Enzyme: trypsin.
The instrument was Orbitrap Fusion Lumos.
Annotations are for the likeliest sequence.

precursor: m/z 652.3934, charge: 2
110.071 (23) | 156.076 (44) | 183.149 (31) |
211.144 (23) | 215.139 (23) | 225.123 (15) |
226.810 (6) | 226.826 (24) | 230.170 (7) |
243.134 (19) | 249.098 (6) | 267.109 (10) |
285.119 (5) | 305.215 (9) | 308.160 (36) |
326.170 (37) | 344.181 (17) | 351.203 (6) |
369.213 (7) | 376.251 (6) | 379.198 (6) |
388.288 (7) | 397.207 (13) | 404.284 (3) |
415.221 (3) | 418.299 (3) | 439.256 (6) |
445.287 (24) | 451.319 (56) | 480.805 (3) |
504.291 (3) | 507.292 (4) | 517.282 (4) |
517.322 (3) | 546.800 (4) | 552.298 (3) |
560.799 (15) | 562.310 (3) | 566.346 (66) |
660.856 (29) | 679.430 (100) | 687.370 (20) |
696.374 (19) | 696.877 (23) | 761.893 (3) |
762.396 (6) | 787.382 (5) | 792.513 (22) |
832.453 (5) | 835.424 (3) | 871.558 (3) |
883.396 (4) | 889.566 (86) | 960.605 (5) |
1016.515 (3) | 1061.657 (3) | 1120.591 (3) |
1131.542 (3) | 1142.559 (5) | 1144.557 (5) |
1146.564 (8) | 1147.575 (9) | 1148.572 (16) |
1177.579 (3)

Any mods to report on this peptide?
Yes. On the peptide: a TMTpro tag on K9.

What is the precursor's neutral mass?
Using (m/z − 1.00728) × 2, the mass is 1302.772 Da.

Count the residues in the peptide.
Length: 9 residues.

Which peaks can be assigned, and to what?
y1 +K(+304.21) 451.319
y2 +D 566.346
y3 +L 679.430
y4 +I 792.513
y5 +P 889.566
y5²⁺ 445.287
y6 +A 960.605
y6²⁺ 480.805
y7 +T 1061.657
b2 +EL 243.134
b3 +T 344.181
b4 +A 415.221
y5-H2O 871.558
b2-H2O 225.123
b3-H2O 326.170
b4-H2O 397.207
a2 215.139
PI-CO internal 183.149
PI internal 211.144
PILD internal 439.256
whole tag 305.215

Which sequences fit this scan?
ELTAPILDK(+304.21) - 99%

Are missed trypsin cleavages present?
There are none.

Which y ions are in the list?
y1, y2, y3, y4, y5, y6 and y7.

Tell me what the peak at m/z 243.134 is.
The ion b2 accounts for m/z 243.134: the first 2 residues (EL), charge 1+.

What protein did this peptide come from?
OmpH protein (ompH, Q6MMX8), residues 113 to 121.